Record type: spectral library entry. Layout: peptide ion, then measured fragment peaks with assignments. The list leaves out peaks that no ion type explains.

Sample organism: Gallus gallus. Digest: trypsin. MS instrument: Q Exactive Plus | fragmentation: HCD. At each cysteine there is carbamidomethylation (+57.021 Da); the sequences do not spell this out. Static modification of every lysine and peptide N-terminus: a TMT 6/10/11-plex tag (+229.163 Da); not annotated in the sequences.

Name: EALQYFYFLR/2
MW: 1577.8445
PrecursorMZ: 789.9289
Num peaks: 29
101.071 105 immonium Q
120.081 938 immonium F
136.075 735 immonium Y
158.092 118 y1-NH3
175.118 999 y1
230.170 876 tag ion
271.176 197 y2-NH3
288.204 110 y2
311.138 121 YF internal
331.217 372 a1
359.211 597 b1
402.256 124 a2
418.239 112 y3-NH3
430.249 484 b2
435.270 118 y3
543.335 301 b3
598.332 130 y4
643.393 121 a4
671.392 696 b4
745.399 142 y5
834.451 850 b5
908.454 232 y6
981.525 642 b6
1036.524 219 y7
1116.589 138 a7
1144.582 350 b7
1149.614 142 y8
1220.641 532 y9
1291.651 131 b8
Match probability: 0.99

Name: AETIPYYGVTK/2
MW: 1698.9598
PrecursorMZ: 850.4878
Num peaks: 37
136.075 42 immonium Y
230.170 599 tag ion
233.128 56 PY-CO internal
261.122 71 PY internal
273.211 116 a1
301.207 212 b1
376.275 291 y1
402.254 83 a2
424.187 32 PYY internal
430.248 408 b2
477.322 350 y2
481.205 56 PYYG internal
503.301 151 a3
513.285 123 b3-H2O
531.296 999 b3
576.390 66 y3
580.278 21 PYYGV internal
616.385 284 y4-NH3
626.368 123 b4-H2O
633.411 262 y4
644.379 692 b4
741.435 32 b5
796.474 189 y5
841.478 42 precursor-H2O^2
876.499 21 a6
904.498 89 b6
959.534 66 y6
1038.581 36 y7-H2O
1039.569 38 y7-NH3
1056.589 909 y7
1067.557 46 b7
1124.573 39 b8
1169.679 61 y8
1223.645 24 b9
1224.653 24 b9 isotope
1270.720 50 y9
1399.766 29 y10
Match probability: 0.99

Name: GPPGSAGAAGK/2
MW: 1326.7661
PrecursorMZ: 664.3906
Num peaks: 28
230.170 861 tag ion
259.197 123 a1
287.191 486 b1
376.276 138 y1
384.245 171 b2
433.298 235 y2
441.208 23 PGSAGA internal
472.772 149 y9^2
504.332 202 y3
521.298 999 y10^2
538.324 34 b4
575.373 66 y4
597.353 57 a5
625.349 118 b5
632.393 282 y5
655.385 122 precursor-H2O^2
668.388 46 a6
696.382 82 b6
703.433 143 y6
753.408 61 b7
790.462 133 y7
796.451 41 a8
824.445 152 b8
847.478 136 y8
895.478 95 b9
944.535 326 y9
952.503 78 b10
1041.590 408 y10
Match probability: 0.99